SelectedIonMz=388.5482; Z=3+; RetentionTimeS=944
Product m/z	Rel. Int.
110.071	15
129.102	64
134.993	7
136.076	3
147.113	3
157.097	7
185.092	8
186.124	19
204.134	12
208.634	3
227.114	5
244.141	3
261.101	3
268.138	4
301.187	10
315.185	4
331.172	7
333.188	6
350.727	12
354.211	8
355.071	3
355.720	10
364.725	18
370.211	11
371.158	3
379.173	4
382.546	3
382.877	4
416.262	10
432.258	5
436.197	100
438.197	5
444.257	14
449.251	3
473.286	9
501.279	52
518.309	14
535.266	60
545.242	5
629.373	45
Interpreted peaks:
m/z 379.173: y3 +TRC
m/z 436.197: y4 +G
m/z 535.266: y5 +V
m/z 268.138: y5++
m/z 244.141: b2 +SR
m/z 331.172: b3 +S
m/z 444.257: b4 +L
m/z 501.279: b5 +G
m/z 629.373: b6 +K
m/z 364.725: b7++ +V
m/z 261.101: y2-NH3
m/z 227.114: b2-NH3
m/z 355.720: b7-H2O++
m/z 416.262: a4
m/z 473.286: a5
m/z 382.546: p-H2O+++
m/z 382.877: p-NH3+++
m/z 129.102: internal-VG-CO
m/z 157.097: internal-VG
m/z 186.124: internal-GK
Best hit: SRSLGKVGTRC (confidence 0.99)
Modified residues: none; Share of listed intensity explained: 76%; Bond coverage: 7 of 10; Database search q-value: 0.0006; Protein match: Albumin (ALB, P02769); Position in protein: 450-460; Species: Bos taurus

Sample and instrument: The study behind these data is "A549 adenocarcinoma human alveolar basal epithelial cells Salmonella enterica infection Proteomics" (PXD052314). The study's record names Escherichia coli and Homo sapiens. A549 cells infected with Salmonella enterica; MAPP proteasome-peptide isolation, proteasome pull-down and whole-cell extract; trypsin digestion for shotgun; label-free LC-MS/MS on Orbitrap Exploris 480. Sample details: strain: A549; material: cells. The samples were not digested with a protease. MS2 spectra: HCD, acquired on Orbitrap Exploris 480.